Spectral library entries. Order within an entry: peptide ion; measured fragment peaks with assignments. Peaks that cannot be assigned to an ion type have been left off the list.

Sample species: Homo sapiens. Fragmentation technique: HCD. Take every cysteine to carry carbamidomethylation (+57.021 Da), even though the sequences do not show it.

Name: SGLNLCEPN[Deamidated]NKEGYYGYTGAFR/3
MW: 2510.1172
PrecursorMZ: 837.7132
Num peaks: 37
102.055 15 immonium E
120.081 34 immonium F
133.043 23 immonium C(cam)
136.076 44 immonium Y
175.119 34 y1
200.139 39 internal LN-CO
228.134 44 internal LN
240.134 13 b3-H2O
258.144 31 b3
274.121 12 internal LC
290.080 19 internal CE
297.157 10 internal KEG-H2O
315.166 11 internal KEG
327.133 12 internal YY
354.177 11 b4-H2O
355.160 17 b4-NH3
372.187 32 b4
450.245 20 y4
455.223 17 internal PN[Deamidated]NK
468.245 15 b5-NH3
485.272 23 b5
551.293 26 y5
706.339 11 y12^2
706.836 13 y12^2 M+1
714.356 14 y6
763.357 33 y13^2
771.377 59 y7
820.872 11 y14^2
821.371 17 y14^2 M+1
860.888 15 y15-NH3^2
869.396 100 y15^2
924.912 13 y16-H2O^2
925.412 17 y16-NH3^2
934.437 45 y8
1013.931 16 y17^2
1154.526 41 y10
1283.569 25 y11
Estimated confidence: strong, 90%
Close rivals: SGLNLCEPNN[Deamidated]KEGYYGYTGAFR - very weak, 10%